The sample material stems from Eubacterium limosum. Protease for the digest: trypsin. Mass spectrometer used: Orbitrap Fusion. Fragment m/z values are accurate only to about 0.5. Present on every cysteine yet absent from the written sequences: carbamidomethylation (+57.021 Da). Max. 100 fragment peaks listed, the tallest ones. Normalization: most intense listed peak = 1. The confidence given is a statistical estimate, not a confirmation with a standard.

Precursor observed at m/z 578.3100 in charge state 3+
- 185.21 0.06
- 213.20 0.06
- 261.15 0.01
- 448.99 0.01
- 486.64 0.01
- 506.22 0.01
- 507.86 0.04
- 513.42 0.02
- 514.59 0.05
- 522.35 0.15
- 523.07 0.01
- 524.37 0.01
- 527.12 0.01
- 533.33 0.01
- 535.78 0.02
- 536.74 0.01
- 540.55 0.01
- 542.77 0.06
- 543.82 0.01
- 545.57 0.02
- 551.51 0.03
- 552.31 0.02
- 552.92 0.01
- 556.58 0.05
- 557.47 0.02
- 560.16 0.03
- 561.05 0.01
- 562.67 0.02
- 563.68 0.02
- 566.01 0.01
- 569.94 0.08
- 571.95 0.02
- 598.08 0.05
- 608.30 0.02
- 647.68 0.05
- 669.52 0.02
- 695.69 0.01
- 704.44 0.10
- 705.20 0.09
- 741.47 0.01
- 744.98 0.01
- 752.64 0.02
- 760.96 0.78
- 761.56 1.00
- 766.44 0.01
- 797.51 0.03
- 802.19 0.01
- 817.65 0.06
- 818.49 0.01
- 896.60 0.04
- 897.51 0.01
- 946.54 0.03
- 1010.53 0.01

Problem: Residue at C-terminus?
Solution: K (lysine).

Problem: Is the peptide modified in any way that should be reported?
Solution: No.

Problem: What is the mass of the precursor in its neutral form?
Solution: (m/z − 1.00728) × 3 = 1731.908 Da.

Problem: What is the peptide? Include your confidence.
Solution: VILNVDSTEMADGLKK
Match confidence: 99%
Other candidates: none

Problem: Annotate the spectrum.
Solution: 185.21: a2 | 213.20: b2 | 507.86: y14+++ | 522.35: b5-NH3 | 542.77: b10-H2O++ | 560.16: y5 | 561.05: y5 iso1 | 598.08: y11++ | 647.68: y12++ | 704.44: y13++ | 760.96: y14++ | 817.65: y15++

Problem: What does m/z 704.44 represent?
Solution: m/z 704.44 is identified as y13++, representing the last 13 residues (NVDSTEMADGLKK), charge 2+.

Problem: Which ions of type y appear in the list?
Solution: y5, y11, y12, y13, y14 and y15.